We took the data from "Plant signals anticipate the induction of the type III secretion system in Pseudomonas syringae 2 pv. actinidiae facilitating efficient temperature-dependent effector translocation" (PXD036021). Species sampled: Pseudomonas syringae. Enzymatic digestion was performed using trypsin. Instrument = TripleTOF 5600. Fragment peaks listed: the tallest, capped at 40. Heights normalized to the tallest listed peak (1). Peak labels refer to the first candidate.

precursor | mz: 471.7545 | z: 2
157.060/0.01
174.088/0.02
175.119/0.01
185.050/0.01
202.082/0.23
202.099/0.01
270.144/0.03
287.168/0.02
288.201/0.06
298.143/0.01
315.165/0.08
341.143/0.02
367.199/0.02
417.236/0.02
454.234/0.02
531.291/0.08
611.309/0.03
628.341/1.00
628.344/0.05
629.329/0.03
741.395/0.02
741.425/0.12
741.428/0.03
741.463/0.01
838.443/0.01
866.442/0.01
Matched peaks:
| m/z | ion |
|---|---|
| 175.119 | y1 |
| 288.201 | y2 |
| 531.291 | y4 |
| 628.341 | y5 |
| 741.425 | y6 |
| 202.082 | b2 |
| 315.165 | b3 |
| 611.309 | y5-NH3 |
| 838.443 | y7-NH3 |
| 298.143 | b3-NH3 |
| 174.088 | a2 |
| 287.168 | a3 |
| 341.143 | PNE internal |
Candidate: SNLPNELR
Posterior probability: 98%
Modifications: none
Elemental formula: C39H67N13O14
Calculated monoisotopic mass: 941.4930 Da
Error: +1.5 ppm
Measured neutral mass: 941.494 Da